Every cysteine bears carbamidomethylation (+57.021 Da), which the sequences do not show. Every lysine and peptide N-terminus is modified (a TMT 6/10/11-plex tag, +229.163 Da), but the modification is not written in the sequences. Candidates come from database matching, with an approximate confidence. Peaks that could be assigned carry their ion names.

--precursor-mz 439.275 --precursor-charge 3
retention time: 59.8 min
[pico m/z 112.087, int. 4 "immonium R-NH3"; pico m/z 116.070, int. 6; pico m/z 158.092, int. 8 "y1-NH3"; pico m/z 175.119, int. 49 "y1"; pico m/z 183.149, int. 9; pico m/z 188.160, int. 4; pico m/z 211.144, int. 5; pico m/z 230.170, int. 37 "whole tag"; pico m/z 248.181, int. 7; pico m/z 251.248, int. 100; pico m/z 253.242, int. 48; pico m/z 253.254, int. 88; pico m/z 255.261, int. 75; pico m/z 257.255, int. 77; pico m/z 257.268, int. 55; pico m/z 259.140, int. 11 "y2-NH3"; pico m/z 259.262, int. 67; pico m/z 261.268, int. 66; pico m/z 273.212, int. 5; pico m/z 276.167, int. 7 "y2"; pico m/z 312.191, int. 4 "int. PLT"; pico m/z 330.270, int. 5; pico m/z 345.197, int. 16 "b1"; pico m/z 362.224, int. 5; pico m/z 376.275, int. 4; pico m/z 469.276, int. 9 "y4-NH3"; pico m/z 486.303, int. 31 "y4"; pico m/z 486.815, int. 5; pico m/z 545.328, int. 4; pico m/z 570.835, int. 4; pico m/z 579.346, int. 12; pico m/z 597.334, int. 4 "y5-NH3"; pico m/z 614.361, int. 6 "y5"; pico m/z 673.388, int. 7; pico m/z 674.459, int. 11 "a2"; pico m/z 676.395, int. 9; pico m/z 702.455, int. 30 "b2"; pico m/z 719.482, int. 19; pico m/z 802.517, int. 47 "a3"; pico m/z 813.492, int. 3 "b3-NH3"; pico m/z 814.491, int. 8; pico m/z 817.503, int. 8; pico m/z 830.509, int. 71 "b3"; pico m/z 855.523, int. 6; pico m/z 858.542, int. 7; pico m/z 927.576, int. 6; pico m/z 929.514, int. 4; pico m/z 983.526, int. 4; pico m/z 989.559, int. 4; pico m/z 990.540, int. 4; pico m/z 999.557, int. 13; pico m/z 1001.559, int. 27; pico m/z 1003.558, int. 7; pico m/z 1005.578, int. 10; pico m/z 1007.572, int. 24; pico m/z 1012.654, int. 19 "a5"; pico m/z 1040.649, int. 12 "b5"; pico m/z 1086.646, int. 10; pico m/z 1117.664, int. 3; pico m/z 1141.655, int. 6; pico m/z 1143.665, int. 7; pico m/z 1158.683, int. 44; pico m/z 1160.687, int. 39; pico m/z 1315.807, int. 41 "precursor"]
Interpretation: DKQPLTR
Confidence in the match: confident, 99%
Theoretical neutral mass: 1314.8025 Da
Bond coverage: 5 of 6
Organism: Mytilus galloprovincialis
Neutral mass: 1314.803 Da

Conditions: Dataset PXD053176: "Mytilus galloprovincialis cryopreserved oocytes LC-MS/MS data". Sample from Mytilus galloprovincialis. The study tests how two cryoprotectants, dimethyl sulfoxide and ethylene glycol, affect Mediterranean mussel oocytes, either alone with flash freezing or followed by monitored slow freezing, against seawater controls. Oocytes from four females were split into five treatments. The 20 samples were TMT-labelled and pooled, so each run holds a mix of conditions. Sample details: material: oocytes; multiplexed conditions: seawater control, DMSO 1.5 M, ethylene glycol 1.5 M, each cryoprotectant with flash freezing or monitored slow freezing; fraction: 5. Digestion: trypsin. Spectra from LTQ Orbitrap Elite.